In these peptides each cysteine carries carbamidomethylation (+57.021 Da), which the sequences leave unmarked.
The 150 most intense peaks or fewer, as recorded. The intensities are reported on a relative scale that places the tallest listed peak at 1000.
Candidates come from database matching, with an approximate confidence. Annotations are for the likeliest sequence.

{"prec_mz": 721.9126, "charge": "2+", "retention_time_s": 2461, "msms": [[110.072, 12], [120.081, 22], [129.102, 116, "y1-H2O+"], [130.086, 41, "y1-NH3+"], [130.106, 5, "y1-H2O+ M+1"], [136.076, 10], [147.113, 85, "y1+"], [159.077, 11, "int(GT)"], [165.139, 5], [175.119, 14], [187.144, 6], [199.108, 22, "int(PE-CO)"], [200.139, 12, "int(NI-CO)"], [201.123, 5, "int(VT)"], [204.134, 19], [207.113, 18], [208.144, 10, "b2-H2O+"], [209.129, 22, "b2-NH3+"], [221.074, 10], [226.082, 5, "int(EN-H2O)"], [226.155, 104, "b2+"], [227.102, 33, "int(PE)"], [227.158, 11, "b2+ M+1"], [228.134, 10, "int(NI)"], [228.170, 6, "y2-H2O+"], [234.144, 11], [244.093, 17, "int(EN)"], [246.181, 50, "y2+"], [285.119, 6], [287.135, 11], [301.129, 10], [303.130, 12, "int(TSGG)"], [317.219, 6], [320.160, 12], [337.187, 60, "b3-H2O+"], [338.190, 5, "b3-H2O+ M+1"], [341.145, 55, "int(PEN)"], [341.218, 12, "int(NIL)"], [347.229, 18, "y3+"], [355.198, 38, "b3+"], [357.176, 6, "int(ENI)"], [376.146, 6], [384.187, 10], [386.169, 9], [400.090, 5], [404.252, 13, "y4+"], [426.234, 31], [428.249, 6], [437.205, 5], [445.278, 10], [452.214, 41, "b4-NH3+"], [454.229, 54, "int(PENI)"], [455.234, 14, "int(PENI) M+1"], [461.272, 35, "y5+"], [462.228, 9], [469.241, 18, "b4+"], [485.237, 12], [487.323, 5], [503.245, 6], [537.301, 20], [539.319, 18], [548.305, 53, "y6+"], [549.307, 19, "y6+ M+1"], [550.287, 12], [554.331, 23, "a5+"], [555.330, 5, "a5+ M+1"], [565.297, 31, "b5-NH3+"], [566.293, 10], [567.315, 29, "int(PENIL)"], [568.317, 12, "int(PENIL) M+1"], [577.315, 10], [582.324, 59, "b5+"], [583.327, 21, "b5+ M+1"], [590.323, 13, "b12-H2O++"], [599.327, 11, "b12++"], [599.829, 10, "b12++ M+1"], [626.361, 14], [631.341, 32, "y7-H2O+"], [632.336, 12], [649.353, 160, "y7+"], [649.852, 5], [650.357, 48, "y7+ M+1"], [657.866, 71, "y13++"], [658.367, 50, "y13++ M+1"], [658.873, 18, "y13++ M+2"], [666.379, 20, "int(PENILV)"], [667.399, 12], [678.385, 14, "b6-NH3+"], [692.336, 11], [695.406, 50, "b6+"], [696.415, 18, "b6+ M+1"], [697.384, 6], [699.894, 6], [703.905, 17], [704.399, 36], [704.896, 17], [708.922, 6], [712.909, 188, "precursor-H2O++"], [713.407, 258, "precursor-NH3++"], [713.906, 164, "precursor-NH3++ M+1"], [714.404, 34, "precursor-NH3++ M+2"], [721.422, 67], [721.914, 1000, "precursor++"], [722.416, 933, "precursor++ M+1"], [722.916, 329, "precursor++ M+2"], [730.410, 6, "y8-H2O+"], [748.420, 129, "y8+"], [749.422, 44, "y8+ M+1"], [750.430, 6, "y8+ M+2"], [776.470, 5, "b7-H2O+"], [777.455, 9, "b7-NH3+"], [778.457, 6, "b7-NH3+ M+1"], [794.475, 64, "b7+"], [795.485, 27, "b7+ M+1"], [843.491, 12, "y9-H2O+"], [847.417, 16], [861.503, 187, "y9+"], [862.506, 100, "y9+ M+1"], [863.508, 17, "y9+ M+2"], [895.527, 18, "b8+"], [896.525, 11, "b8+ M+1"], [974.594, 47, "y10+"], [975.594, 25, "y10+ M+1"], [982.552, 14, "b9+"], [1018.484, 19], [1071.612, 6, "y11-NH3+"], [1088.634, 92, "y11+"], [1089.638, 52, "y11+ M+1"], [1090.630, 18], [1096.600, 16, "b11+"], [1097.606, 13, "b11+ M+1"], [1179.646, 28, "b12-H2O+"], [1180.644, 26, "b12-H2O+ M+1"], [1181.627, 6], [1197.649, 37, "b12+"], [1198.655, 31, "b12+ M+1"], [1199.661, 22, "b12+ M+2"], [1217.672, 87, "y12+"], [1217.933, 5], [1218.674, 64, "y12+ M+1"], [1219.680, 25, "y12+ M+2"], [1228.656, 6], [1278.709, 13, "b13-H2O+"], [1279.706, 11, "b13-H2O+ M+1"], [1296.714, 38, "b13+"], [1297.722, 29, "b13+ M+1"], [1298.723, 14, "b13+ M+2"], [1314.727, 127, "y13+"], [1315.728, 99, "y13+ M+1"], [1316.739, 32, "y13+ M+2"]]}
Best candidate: KPENILVTSGGTVK, confident
PTMs: none; Formula: C63H111N17O21; Calculated monoisotopic mass: 1441.8140 Da; Share of listed intensity explained: 91%; Protein match: Cyclin-dependent kinase 4 (CDK4, P11802); Residues: 142-155; Taxon: Homo sapiens; Neutral mass: 1441.811 Da; Order not shown by the fragments: none

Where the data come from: The origin of the sample is Homo sapiens. Peptide fragmentation: HCD.